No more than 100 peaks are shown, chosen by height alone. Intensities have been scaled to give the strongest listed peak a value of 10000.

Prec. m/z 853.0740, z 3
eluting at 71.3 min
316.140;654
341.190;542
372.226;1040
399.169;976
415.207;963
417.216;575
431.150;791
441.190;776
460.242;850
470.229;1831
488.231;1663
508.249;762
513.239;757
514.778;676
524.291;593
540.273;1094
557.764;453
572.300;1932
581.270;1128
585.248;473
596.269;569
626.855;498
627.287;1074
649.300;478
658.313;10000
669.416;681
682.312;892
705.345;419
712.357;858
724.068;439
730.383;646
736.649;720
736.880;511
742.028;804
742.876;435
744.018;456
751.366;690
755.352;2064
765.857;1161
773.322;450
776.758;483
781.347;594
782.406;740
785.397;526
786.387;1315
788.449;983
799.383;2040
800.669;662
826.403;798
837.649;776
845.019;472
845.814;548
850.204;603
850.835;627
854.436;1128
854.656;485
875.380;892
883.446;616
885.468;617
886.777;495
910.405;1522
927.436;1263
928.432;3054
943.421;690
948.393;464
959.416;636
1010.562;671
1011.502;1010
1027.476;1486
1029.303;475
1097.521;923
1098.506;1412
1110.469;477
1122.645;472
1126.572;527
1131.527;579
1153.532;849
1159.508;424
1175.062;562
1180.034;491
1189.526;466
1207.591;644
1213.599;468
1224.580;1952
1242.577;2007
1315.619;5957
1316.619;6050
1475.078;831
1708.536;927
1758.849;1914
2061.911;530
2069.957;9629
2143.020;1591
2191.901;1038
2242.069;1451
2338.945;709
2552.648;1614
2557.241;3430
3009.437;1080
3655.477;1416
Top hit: TDVTAPDVEVSQPGM[Oxidation]EVDVEAPGAK (0.90)
PTMs: oxidation on M15 | Formula: C107H173N27O43S | Precursor error: +3.9 ppm | Intensity explained: 50% | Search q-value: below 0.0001 | From protein: Protein AHNAK2 (AHNAK2, Q8IVF2) | Position in protein: 3095-3119 | Precursor neutral mass: 2556.200 Da | Residues whose order the peaks leave open: T1-V3, T4-A5, P6-V8, S11-Q12, P13-G14, M15-E16, D18-V19, E20-A21, P22-K25
Fragment matches: 372.226 y4, 460.242 a5, 470.229 b5-H2O, 488.231 b5, 572.300 y6, 581.270 y11^2, 649.300 y13-H2O^2, 658.313 y13^2, 682.312 b7-H2O, 765.857 y15^2, 786.387 y8, 799.383 b8, 885.468 y9, 910.405 b9-H2O, 928.432 b9, 1027.476 b10, 1224.580 b12-H2O, 1242.577 b12, 1315.619 y13, 1316.619 y13+i, 1758.849 y17, 2069.957 y20, 2242.069 y22

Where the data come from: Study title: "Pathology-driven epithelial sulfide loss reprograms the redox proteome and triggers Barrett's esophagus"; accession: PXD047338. The sample was sourced from Homo sapiens. Conditions of this sample: material: esophageal biopsy. The protein sample was treated with trypsin for digestion. Data acquired on timsTOF Pro 2.